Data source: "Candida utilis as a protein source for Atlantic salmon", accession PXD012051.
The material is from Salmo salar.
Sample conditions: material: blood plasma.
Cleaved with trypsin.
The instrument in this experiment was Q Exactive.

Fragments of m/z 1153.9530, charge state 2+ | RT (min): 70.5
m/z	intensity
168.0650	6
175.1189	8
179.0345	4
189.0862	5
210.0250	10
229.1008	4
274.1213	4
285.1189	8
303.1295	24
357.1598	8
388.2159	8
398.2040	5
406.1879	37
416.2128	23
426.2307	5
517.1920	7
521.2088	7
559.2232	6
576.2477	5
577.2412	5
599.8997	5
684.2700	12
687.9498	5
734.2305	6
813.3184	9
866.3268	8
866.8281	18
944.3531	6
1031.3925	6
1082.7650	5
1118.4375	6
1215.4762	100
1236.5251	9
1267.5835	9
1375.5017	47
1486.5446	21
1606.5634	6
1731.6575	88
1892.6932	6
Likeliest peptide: STNLC[+57.0215]PMQC[+57.0215]PSSMEYDAC[+57.0215]R
Probability: 99%
Other contenders: nothing close
Molecular formula: C90H143N27O34S5; Calculated monoisotopic mass: 2305.8894 Da; Precursor error: +0.9 ppm; Cleavages seen: 14 of 18; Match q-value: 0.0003; Protein match: von Willebrand factor (vwf, A0ABM3CDC4)
Peak identities: 1215.4762: y10, 1731.6575: y14, 1375.5017: y11, 406.1879: y3, 303.1295: b3, 416.2128: b4, 1486.5446: y12-NH3, 684.2700: y5, 813.3184: y6, 357.1598: int PMQ, 175.1189: y1, 866.3268: y14(2+), 388.2159: a4, 285.1189: b3-H2O, 517.1920: int C[+57.0215]PMQ, 521.2088: y4, 559.2232: b5-NH3, 1031.3925: y8, 944.3531: y7, 1118.4375: y9, 398.2040: b4-H2O, 576.2477: b5, 189.0862: b2, 229.1008: int PM, 274.1213: int LC[+57.0215]